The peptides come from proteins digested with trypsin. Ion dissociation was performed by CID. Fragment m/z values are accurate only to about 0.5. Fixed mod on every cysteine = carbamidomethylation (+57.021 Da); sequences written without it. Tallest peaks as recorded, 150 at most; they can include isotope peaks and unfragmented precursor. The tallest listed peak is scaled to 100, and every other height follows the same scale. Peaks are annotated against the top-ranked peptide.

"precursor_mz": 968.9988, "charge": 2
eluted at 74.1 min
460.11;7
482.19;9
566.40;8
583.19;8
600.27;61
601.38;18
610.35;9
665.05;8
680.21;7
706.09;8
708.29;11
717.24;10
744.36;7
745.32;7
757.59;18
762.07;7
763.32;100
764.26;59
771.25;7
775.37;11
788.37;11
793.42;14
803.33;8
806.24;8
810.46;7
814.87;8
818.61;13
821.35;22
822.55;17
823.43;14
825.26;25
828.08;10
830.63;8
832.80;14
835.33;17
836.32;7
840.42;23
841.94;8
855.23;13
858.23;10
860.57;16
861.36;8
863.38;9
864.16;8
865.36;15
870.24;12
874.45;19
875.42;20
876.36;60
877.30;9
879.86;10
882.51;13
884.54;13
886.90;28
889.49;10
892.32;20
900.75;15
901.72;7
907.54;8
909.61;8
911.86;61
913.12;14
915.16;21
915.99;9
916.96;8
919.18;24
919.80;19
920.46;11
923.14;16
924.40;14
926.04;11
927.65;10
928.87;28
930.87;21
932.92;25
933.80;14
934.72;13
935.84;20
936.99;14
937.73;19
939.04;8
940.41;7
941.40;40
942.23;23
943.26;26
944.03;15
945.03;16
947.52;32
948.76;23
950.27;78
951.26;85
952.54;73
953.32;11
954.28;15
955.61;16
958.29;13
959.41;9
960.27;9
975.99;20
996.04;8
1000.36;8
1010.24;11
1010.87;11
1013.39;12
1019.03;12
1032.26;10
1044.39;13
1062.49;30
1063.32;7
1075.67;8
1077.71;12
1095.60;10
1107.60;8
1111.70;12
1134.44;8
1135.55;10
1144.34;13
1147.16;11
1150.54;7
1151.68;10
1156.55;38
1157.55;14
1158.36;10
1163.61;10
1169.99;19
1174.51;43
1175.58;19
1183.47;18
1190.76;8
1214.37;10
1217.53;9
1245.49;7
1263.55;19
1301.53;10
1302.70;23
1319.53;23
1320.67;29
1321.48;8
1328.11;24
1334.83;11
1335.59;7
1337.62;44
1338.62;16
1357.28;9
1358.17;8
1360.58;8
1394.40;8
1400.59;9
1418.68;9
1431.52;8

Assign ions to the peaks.
y5: 600.27
y6 +Y: 763.32
y7 +I: 876.36
y8 +W: 1062.49
y10 +NS: 1263.55
y16²⁺: 940.41
b8: 788.37
b9 +S: 875.42
b11 +WI: 1174.51
b12 +Y: 1337.62
y5-NH3: 583.19
y6-H2O: 745.32
y10-H2O: 1245.49
b11-H2O: 1156.55
y5 M+1: 601.38
y6 M+1: 764.26
y7 M+1: 877.30
y8 M+1: 1063.32
b11 M+1: 1175.58
b12 M+1: 1338.62

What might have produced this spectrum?
GTVVFVANSWIYPNVDR (0.99)

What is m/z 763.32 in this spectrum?
Identity of m/z 763.32: y6 - the last 6 residues (YPNVDR), charge 1+.